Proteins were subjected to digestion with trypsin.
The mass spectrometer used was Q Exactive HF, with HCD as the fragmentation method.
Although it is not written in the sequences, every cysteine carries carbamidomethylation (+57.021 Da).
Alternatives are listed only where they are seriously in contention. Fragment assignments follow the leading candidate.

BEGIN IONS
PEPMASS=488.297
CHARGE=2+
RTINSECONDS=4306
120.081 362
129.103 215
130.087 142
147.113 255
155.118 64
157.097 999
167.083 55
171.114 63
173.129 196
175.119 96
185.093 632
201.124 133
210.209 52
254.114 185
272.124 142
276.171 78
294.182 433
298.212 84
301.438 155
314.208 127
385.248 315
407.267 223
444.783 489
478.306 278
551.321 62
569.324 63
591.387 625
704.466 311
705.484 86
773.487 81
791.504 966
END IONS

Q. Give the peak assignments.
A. 147.113: y_1 +K; 294.182: y_2 +F; 407.267: y_3 +I; 478.306: y_4 +A; 591.387: y_5 +L; 704.466: y_6 +I; 791.504: y_7 +S; 444.783: y_8^2 +P; 185.093: b_2 +SP; 272.124: b_3 +S; 569.324: b_6 +ILA; 129.103: y_1-H2O; 130.087: y_1-NH3; 276.171: y_2-H2O; 773.487: y_7-H2O; 167.083: b_2-H2O; 254.114: b_3-H2O; 551.321: b_6-H2O; 157.097: a_2; 173.129: internal SI-CO; 201.124: internal SI; 298.212: internal ILA; 314.208: internal SIL; 385.248: internal SILA; 120.081: F immonium

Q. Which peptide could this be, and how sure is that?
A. SPSILAIFK (prob. 99%)

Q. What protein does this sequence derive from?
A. Solute carrier family 29 member 1b (slc29a1b, A0A140LG26), residues 259 to 267.

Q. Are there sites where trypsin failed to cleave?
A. No, none.

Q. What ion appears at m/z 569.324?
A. Peak at m/z 569.324, assigned b_6: the first 6 residues (SPSILA), charge 1+.